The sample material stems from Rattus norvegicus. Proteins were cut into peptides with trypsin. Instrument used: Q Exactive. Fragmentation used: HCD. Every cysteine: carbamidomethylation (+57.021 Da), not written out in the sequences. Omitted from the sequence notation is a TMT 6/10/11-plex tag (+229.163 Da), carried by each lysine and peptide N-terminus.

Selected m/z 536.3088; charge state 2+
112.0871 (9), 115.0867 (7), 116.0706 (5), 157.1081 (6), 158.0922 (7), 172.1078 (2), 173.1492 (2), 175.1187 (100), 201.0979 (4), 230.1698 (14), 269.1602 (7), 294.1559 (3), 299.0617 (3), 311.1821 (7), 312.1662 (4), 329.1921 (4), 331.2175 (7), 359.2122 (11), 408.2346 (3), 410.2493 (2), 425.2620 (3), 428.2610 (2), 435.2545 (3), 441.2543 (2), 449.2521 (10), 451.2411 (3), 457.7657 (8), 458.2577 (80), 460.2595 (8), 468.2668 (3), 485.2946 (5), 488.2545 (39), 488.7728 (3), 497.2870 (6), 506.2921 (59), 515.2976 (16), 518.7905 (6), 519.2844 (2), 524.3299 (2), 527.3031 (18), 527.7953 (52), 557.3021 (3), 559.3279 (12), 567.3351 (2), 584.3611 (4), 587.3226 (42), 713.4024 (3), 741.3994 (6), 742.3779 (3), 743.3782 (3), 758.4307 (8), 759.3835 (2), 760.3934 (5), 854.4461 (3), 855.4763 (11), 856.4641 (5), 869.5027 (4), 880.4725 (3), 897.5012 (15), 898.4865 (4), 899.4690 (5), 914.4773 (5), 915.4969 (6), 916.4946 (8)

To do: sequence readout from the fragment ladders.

The precursor ion (m/z 536.3088, charge 2+) has a neutral mass of 1070.603 Da.

In the y series, reading runs from the C-terminus and begins at water plus a proton (19.018):
y1 175.1187: +156.1009 = R
y2 331.2175: +156.0988 = R
y4 485.2946: +154.0771 = a gap consistent with G + P
y5 584.3611: +99.0665 = V
y6 713.4024: +129.0413 = E
From: last y ion; to: whole peptide (MH+); difference: 358.21 = E with the terminal +229.16

b series, read from the N-terminus, starting from a proton (1.007):
b1 359.2122: +358.2049 = E with the terminal +229.16
b2 488.2545: +129.0423 = E
b3 587.3226: +99.0681 = V
b5 741.3994: +154.0768 = a gap consistent with G + P
b6 897.5012: +156.1018 = R
Taking water and the last b ion from MH+ leaves 156.10 = R

That gives EEV<154.0768>RR; these steps do not settle the rest.

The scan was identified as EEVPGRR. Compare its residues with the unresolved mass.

- PG: calculated 154.074, observed 154.0768
Peptide mass: 1070.604 Da (calculated).

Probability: 95%
Assigned peaks: [(112.0871, "imm R-NH3"), (157.1081, "y1-H2O"), (158.0922, "y1-NH3"), (175.1187, "y1"), (230.1698, "cleaved tag"), (311.1821, "int. PGR"), (331.2175, "y2"), (359.2122, "b1"), (410.2493, "int. VPGR"), (449.2521, "b6 2+"), (460.2595, "a2"), (468.2668, "y4-NH3"), (485.2946, "y4"), (488.2545, "b2"), (527.3031, "prec-H2O 2+"), (527.7953, "prec-NH3 2+"), (559.3279, "a3"), (567.3351, "y5-NH3"), (584.3611, "y5"), (587.3226, "b3"), (713.4024, "y6"), (741.3994, "b5"), (869.5027, "a6"), (880.4725, "b6-NH3"), (897.5012, "b6")]